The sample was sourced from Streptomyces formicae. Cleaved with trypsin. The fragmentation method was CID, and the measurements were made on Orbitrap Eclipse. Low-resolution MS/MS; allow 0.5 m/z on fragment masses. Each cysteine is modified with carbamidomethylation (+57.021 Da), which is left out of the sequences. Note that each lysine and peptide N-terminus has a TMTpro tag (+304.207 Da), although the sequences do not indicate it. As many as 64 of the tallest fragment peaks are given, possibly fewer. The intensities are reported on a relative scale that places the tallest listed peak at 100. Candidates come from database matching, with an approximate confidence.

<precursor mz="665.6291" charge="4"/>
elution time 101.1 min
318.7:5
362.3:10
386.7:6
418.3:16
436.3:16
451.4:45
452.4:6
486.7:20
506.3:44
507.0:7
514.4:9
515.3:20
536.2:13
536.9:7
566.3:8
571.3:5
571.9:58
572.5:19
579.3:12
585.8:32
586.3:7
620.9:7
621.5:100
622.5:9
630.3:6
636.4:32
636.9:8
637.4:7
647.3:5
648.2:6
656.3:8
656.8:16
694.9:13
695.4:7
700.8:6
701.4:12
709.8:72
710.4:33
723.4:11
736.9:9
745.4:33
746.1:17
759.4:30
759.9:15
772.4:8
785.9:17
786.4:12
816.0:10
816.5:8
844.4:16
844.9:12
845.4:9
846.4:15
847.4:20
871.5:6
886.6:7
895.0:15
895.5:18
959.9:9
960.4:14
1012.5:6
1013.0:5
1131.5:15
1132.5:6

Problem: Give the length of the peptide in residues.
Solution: It has 19 residues.

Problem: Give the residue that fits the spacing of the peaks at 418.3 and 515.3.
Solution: The gap is 97.0, which matches proline (P), residue mass 97.1.

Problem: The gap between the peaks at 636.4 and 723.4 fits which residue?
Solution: The gap is 87.0, which matches serine (S), residue mass 87.0.

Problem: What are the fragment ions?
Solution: y3^2 318.7 | y4^2 362.3 | b1 418.3 | y1 451.4 | y1 isotope 452.4 | b2 515.3 | y7^2 536.2 | b8^2 571.9 | y2 579.3 | y8^2 585.8 | b9^2 621.5 | y3 636.4 | b10^2 694.9 | y10^2 709.8 | y4 723.4 | b11^2 745.4 | y11^2 759.4 | b4 772.4 | b12-H2O^2 785.9 | y12^2 816.0 | y13^2 844.4 | b5 871.5 | y14^2 895.0

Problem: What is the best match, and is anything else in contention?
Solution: {"IPQEVTGLVFTVNSFSGQK": "99%"}